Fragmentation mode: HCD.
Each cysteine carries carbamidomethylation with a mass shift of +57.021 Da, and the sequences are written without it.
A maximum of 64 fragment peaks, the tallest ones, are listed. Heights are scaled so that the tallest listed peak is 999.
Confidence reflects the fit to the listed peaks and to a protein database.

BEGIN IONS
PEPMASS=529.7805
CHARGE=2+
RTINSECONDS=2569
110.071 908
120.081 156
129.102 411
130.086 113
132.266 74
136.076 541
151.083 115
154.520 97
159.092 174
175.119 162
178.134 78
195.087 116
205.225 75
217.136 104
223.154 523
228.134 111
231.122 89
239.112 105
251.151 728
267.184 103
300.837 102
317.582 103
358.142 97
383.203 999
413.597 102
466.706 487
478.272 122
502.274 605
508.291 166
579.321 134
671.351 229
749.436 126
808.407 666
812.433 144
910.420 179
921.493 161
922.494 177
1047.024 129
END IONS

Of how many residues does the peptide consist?
Residues: 8.

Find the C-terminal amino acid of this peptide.
Arginine, written R.

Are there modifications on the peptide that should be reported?
No, none.

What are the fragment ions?
y1 +R 175.119, y4 +YGL 508.291, y5 +Y 671.351, y6 +H 808.407, y7 +L 921.493, b2 +HL 251.151, a2 223.154, imm(H) 110.071, imm(Y) 136.076, y7 isotope 922.494

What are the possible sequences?
HLHYYGLR
Assignment confidence: 0.99

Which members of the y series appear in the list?
y1, y4, y5, y6 and y7.

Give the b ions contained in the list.
b2.

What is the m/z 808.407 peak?
m/z 808.407, ion y6, the last 6 residues (HYYGLR), charge 1+.

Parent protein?
DNA-directed RNA polymerase III subunit RPC5 (POLR3E, Q9NVU0), residues 207 to 214.